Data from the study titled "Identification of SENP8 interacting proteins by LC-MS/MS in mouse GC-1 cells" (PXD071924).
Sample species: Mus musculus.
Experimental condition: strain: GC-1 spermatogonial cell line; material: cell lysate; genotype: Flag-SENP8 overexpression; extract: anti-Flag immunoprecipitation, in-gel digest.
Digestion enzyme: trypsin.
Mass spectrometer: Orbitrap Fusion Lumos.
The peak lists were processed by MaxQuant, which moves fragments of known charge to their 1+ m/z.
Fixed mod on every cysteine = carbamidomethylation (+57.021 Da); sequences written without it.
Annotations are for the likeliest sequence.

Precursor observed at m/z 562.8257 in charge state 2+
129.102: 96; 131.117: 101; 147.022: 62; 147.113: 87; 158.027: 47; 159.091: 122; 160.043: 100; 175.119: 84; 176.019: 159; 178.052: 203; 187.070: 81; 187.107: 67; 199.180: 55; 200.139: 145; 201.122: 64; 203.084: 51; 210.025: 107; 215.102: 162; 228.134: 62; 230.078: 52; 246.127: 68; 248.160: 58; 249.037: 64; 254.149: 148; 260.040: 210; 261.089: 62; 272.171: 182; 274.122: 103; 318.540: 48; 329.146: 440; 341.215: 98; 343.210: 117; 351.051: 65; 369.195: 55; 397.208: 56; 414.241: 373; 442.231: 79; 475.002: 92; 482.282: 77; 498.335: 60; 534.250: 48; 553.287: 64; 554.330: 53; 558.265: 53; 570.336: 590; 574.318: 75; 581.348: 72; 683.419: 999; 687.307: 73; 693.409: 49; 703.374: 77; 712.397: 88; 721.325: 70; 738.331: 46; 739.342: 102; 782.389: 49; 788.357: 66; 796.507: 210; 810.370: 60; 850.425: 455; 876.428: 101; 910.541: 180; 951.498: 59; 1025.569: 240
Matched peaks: 175.119 y1 +R, 272.171 y2 +P, 343.210 y3 +A, 414.241 y4 +A, 570.336 y5 +K(+27.99), 683.419 y6 +I, 796.507 y7 +I, 910.541 y8 +N, 1025.569 y9 +D, 215.102 b2 +VD, 329.146 b3 +N, 442.231 b4 +I, 187.107 a2, 200.139 int(NI-28), 228.134 int(NI), 230.078 int(DN), 341.215 int(NII)
Possible peptides:
#1 VDNIIK(+27.99)AAPR (90%)
Modifications: formylation on K6; Molecular formula: C49H85N15O15; Theoretical neutral mass: 1123.6350 Da; Explained intensity: 50%; Cleavages seen: 9 of 9; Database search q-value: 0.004; From protein: T-complex protein 1 subunit beta (Cct2, P80314); Neutral mass: 1123.637 Da; Stretches of unproven order: none